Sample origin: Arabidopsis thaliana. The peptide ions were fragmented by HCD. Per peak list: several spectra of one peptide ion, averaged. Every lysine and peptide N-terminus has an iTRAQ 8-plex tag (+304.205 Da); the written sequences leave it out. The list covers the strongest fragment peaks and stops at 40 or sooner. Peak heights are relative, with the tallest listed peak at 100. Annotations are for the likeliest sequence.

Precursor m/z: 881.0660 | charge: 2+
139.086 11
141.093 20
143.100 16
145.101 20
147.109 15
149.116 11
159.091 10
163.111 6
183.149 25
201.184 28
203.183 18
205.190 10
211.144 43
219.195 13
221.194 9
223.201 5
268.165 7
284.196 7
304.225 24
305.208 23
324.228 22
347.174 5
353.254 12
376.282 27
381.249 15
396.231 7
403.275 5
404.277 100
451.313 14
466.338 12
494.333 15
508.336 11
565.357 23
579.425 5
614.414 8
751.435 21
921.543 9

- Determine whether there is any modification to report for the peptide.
  No, nothing to report.

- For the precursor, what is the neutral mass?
  1760.117 Da, the result of (m/z minus 1.00728) times 2.

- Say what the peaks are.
  y1 +K 451.313 | y2 +G 508.336 | y3 +G 565.357 | y4 +W 751.435 | y6 +GI 921.543 | b1 +V 404.277 | b3 +PL 614.414 | a1 376.282 | ILG internal 284.196 | PLI internal 324.228 | PLILG internal 494.333 | W immonium 159.091 | cleaved tag 305.208

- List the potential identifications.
  1. VPLILGIWGGK (confident, 99%)

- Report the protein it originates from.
  Ribulose bisphosphate carboxylase/oxygenase activase, chloroplastic (RCA, P10896), residues 157 to 167.

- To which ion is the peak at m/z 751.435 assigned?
  At m/z 751.435 the ion is y4, which denotes the last 4 residues (WGGK), charge 1+.